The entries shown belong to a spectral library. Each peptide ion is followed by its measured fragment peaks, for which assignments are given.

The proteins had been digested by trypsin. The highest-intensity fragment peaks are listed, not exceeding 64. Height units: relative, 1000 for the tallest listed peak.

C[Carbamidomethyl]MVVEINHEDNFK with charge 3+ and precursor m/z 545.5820
1) MZ 101.071 INT 87
2) MZ 110.071 INT 266 H immonium
3) MZ 117.102 INT 177
4) MZ 120.081 INT 411 F immonium
5) MZ 129.066 INT 88
6) MZ 129.102 INT 418 y1-18
7) MZ 130.086 INT 217 y1-17
8) MZ 133.043 INT 266 a1
9) MZ 136.076 INT 430
10) MZ 143.118 INT 105
11) MZ 147.113 INT 390 y1
12) MZ 171.149 INT 373
13) MZ 173.128 INT 169
14) MZ 175.119 INT 289
15) MZ 180.047 INT 59
16) MZ 197.128 INT 65
17) MZ 199.053 INT 98
18) MZ 199.144 INT 183
19) MZ 201.123 INT 245
20) MZ 203.121 INT 94
21) MZ 216.080 INT 1000
22) MZ 229.118 INT 102
23) MZ 231.115 INT 74
24) MZ 244.165 INT 71
25) MZ 246.126 INT 175
26) MZ 258.160 INT 74
27) MZ 260.106 INT 295
28) MZ 264.083 INT 308 a2
29) MZ 292.078 INT 271 b2
30) MZ 303.326 INT 275
31) MZ 331.210 INT 77
32) MZ 373.191 INT 59
33) MZ 373.219 INT 213
34) MZ 391.145 INT 64 b3
35) MZ 427.181 INT 184
36) MZ 486.752 INT 64
37) MZ 494.271 INT 106
38) MZ 500.231 INT 60 y8-17^2
39) MZ 502.261 INT 99
40) MZ 508.742 INT 65 y8^2
41) MZ 565.253 INT 163
42) MZ 573.259 INT 99 y9^2
43) MZ 603.387 INT 59
44) MZ 615.347 INT 103
45) MZ 622.796 INT 270 y10^2
46) MZ 623.307 INT 212
47) MZ 652.294 INT 76 y5
48) MZ 673.283 INT 58
49) MZ 706.125 INT 69
50) MZ 716.391 INT 274
51) MZ 717.394 INT 283
52) MZ 728.315 INT 59
53) MZ 777.457 INT 81
54) MZ 789.350 INT 181 y6
55) MZ 829.475 INT 299
56) MZ 830.482 INT 444
57) MZ 886.364 INT 58 y7-17
58) MZ 903.392 INT 177 y7
59) MZ 913.399 INT 90
60) MZ 990.505 INT 90
61) MZ 1016.474 INT 62 y8
62) MZ 1145.523 INT 84 y9
63) MZ 1366.026 INT 61
64) MZ 1633.979 INT 60
Confidence: high, 99%